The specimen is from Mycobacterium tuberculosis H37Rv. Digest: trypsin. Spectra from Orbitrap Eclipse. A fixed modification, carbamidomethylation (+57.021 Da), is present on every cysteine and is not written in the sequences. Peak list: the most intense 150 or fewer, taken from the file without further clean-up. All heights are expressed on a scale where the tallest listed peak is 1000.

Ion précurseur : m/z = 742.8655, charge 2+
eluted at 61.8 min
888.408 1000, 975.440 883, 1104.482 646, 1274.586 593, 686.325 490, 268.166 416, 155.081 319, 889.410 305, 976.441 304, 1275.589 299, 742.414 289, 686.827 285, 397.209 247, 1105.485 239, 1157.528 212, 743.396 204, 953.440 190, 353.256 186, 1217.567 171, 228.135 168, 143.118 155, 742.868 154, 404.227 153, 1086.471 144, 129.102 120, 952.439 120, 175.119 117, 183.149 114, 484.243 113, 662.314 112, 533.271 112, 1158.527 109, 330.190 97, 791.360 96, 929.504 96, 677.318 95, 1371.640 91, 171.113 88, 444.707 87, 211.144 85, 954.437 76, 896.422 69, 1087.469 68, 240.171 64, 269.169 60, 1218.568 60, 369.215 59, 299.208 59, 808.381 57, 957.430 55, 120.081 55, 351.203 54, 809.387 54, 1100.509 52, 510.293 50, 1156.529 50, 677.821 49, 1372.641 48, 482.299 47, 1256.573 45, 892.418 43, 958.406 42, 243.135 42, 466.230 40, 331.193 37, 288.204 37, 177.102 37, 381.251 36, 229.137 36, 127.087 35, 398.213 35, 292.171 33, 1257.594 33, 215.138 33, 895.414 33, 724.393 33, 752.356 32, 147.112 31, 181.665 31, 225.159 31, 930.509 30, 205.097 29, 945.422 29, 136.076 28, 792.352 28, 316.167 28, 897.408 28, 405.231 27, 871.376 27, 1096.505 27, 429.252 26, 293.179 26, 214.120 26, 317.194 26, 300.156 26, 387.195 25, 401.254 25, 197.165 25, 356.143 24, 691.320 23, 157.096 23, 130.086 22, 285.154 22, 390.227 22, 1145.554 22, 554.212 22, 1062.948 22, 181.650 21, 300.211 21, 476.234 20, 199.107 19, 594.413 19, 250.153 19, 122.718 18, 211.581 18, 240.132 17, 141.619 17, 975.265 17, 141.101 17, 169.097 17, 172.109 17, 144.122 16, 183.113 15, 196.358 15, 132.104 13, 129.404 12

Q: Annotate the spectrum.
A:
y1 +R	175.119
y3 +AA	317.194
y4 +S	404.227
y5 +E	533.271
y6 +E	662.314
y7 +E	791.360
y8 +P	888.408
y8++	444.707
y9 +S	975.440
y10 +E	1104.482
y11 +L	1217.567
y12 +G	1274.586
y13 +P	1371.640
y13++	686.325
b2 +LP	211.144
b3 +G	268.166
b4 +L	381.251
b5 +E	510.293
y4-NH3	387.195
y8-NH3	871.376
y9-H2O	957.430
y9-NH3	958.406
y10-H2O	1086.471
y12-H2O	1256.573
y13-H2O++	677.318
b3-H2O	250.153
a2	183.149
a3	240.171
a4	353.256
a5	482.299
prec++	742.868
internal PG-CO	127.087
internal GL-CO	143.118
internal PG	155.081
internal GL	171.113
internal LE-CO	215.138
internal LE	243.135
internal GLE	300.156
internal PEE	356.143
internal PGLE	397.209
internal PGLES	484.243
internal GL-CO isotope	144.122
b3 isotope	269.169
internal PGLE isotope	398.213
y4 isotope	405.231
y13-H2O++ isotope	677.821
y13++ isotope	686.827
y8 isotope	889.410
y9 isotope	976.441
y10-H2O isotope	1087.469
y10 isotope	1105.485
y11 isotope	1218.568
y12 isotope	1275.589
y13 isotope	1372.641

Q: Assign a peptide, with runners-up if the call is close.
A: LPGLESPEEESAAR
ID confidence: firm